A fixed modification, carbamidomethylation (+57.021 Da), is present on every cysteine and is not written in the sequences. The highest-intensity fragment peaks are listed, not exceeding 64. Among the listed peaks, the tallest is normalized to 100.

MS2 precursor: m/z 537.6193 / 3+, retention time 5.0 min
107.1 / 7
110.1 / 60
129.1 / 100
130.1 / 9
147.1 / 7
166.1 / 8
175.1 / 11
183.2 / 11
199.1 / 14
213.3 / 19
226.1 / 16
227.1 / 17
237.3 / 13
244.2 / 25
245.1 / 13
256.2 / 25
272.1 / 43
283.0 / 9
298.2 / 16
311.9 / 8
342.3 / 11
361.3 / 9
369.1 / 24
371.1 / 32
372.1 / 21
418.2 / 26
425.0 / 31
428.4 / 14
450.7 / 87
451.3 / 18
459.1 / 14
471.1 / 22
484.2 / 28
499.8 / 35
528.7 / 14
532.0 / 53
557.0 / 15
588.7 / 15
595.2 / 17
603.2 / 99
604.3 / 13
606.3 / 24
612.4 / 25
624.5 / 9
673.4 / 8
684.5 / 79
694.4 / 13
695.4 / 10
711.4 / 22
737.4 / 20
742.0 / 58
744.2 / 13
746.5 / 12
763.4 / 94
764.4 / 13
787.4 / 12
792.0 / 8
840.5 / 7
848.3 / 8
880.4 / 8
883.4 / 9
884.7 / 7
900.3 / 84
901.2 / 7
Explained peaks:
175.1	y1 +R
361.3	y3 +VS
418.2	y4 +G
603.2	y6 +NA
763.4	y7 +C
900.3	y8 +H
450.7	y8(2+)
557.0	y10(2+) +LV
606.3	y11(2+) +V
684.5	y13(2+) +GV
742.0	y14(2+) +D
612.4	b6
711.4	b7 +V
425.0	b8(2+) +H
226.1	b2-H2O
227.1	b2-NH3
244.2	b2 or y2-H2O
110.1	H immonium
604.3	y6 isotope
764.4	y7 isotope
901.2	y8 isotope
Best hit: KDGVVLVHCNAGVSR
Posterior probability: 0.99
Modifications: only the fixed ones; Elemental formula: C67H115N23O21S; Calculated mass: 1609.8359 Da; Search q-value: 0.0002

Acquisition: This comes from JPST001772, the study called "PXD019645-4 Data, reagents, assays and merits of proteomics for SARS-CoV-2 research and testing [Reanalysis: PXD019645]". The enzyme used for digestion was trypsin. Mass spectrometer used: Orbitrap Fusion Lumos. Fragment masses are of low resolution, good to about 0.5 m/z.